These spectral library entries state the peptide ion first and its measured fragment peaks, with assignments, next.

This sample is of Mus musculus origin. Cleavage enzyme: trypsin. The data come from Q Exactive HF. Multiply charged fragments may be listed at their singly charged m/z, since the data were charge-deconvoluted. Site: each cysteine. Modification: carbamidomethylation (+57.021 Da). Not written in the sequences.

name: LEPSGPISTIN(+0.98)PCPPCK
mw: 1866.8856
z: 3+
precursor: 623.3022
moz: [129.101, 155.081, 178.052, 183.149, 187.143, 197.128, 210.025, 215.138, 224.103, 230.096, 231.079, 242.113, 243.133, 258.090, 259.074, 307.142, 327.203, 337.186, 339.165, 355.193, 373.153, 404.194, 424.253, 434.239, 452.249, 483.238, 501.247, 521.273, 539.283, 581.296, 604.309, 640.332, 662.264, 694.377, 758.329, 759.316, 856.332, 873.355, 986.441, 1174.525]
abundance: [4, 3, 5, 7, 5, 3, 4, 27, 3, 3, 5, 5, 17, 7, 4, 7, 3, 3, 3, 4, 12, 14, 14, 3, 17, 11, 100, 3, 4, 4, 11, 5, 6, 3, 13, 39, 4, 20, 3, 5]
annotation: ["y1-H2O+", "internal GP", null, null, null, null, null, "a2+", "internal PSG-H2O", "internal PC-CO", null, "internal PSG", "b2+", "internal PC", null, "y2+", null, null, "internal PSGP", null, null, "y3+", null, null, "internal PSGPI", "y4-H2O+", "y4+", null, "internal PSGPIS", "b6+", null, null, null, "b7+", "y6+", null, "y7-NH3+", "y7+", "y8+", "y10+"]
Match confidence: 0.85

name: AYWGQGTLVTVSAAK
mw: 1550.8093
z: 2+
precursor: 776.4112
moz: [129.101, 130.065, 132.080, 136.075, 143.117, 147.112, 159.091, 169.096, 171.112, 178.053, 183.112, 201.123, 207.112, 210.025, 235.118, 244.107, 254.149, 261.134, 268.165, 270.180, 353.217, 355.139, 371.229, 372.167, 374.214, 376.218, 475.288, 478.212, 527.318, 530.308, 548.320, 576.333, 675.405, 758.452, 788.488, 889.533, 946.552, 1074.607, 1081.504, 1131.638]
abundance: [6, 7, 9, 25, 11, 5, 100, 8, 14, 7, 5, 6, 19, 7, 9, 6, 8, 8, 9, 7, 25, 7, 6, 7, 5, 18, 7, 8, 8, 5, 7, 25, 10, 5, 8, 7, 31, 5, 50, 21]
annotation: ["y1-H2O+", null, null, "imm(Y)", null, "y1+", "imm(W)", null, null, null, null, "y2-NH3+", "a2+", null, null, "internal WG", null, null, null, null, null, null, "internal GTLV", "internal WGQ", null, "y4+", "y5+", "b4+", null, null, null, "y6+", "y7+", null, "y8+", "y9+", "y10+", "y11+", null, "y12+"]
Match confidence: 0.99

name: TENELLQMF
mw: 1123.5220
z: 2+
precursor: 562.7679
moz: [84.044, 86.096, 87.044, 89.060, 101.071, 104.053, 120.081, 133.086, 136.075, 166.086, 167.081, 177.112, 178.053, 199.180, 203.102, 226.082, 231.097, 242.096, 242.149, 244.092, 263.106, 263.138, 281.124, 297.127, 324.231, 339.167, 345.139, 352.196, 355.124, 357.176, 380.190, 407.174, 456.169, 457.154, 474.183, 542.242, 559.271, 569.254, 570.243, 587.264]
abundance: [24, 70, 18, 64, 22, 100, 96, 59, 8, 88, 8, 14, 6, 7, 12, 9, 13, 6, 14, 26, 6, 13, 8, 33, 8, 10, 11, 5, 6, 22, 8, 10, 7, 5, 21, 10, 6, 6, 7, 18]
annotation: ["imm(E-H2O)", "imm(L/I)", null, null, "imm(Q)", "imm(M)", "imm(F)", null, null, "y1+", null, null, null, null, "a2+", "internal EN-H2O", "b2+", null, "internal LQ", "internal EN", null, null, null, "y2+", null, "internal NEL-H2O", "b3+", null, null, "internal NEL", null, "y3-H2O+", "b4-H2O+", "b4-NH3+", "b4+", null, "a5+", "b5-H2O+", "b5-NH3+", "b5+"]
Match confidence: 0.99